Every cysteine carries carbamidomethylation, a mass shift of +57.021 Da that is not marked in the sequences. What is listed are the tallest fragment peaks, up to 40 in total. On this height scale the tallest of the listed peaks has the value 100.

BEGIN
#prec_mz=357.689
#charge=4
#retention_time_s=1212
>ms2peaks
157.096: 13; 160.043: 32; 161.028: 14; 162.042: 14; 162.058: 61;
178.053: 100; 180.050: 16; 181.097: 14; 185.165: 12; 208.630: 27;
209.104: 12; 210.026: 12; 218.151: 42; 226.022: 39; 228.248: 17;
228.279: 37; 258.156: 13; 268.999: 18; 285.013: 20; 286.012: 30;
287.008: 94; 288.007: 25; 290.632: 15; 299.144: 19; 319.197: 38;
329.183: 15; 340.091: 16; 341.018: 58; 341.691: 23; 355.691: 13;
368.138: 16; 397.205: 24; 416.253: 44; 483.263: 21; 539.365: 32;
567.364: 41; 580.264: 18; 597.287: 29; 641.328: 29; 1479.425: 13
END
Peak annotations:
- 218.151: y2 +AK
- 319.197: y3 +T
- 416.253: y4 +P
- 208.630: y4++
- 397.205: b3 +KMH
- 597.287: b5 +AE
- 299.144: b5++
- 355.691: b6++ +I
- 641.328: b12++
- 580.264: b5-NH3
- 290.632: b5-NH3++
- 329.183: int(ITN)
Top hit: KMHAEITNSPTAK [near certain]
Modifications: none | Molecular formula: C60H102N18O20S | Bonds covered: 7 of 12 | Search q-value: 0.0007 | Residues whose order the peaks leave open: K1-H3, A4-E5, T7-S9

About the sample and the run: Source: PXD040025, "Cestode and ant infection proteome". Source species: Temnothorax nylanderi. The digesting enzyme was trypsin. Precursors were fragmented using HCD; instrument: Q Exactive HF.